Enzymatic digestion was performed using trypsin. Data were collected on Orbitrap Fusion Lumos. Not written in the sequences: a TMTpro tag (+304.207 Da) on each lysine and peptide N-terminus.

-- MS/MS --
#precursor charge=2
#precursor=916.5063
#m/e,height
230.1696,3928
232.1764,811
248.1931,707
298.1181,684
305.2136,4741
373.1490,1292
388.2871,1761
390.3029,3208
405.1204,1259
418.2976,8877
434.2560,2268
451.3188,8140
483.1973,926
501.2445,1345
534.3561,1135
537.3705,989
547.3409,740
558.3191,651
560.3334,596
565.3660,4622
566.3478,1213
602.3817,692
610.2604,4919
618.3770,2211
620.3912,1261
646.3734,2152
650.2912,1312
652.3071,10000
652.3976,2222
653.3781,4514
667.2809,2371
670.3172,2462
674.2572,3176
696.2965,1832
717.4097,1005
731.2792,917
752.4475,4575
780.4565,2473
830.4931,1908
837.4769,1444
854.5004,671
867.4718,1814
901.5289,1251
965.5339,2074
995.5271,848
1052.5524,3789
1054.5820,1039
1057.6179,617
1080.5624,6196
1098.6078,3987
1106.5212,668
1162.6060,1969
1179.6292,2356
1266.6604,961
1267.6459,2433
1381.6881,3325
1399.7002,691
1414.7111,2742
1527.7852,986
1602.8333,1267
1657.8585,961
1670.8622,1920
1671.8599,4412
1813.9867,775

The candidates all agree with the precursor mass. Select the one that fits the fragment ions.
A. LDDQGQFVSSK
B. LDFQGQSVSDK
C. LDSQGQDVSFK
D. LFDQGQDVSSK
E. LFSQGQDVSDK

Choose E, LFSQGQDVSDK. Totals of matched b and y ions: 4 for A, 10 for B, 4 for C, 6 for D and 19 for E.

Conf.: 0.99
Fragment assignments:
305.2136  cleaved tag
390.3029  a1
418.2976  b1
451.3188  y1
537.3705  a2
565.3660  b2
566.3478  y2
652.3976  b3
653.3781  y3
752.4475  y4
780.4565  b4
837.4769  b5
867.4718  y5
965.5339  b6
995.5271  y6
1052.5524  y7
1080.5624  b7
1162.6060  b8-NH3
1179.6292  b8
1266.6604  b9
1267.6459  y9
1381.6881  b10
1414.7111  y10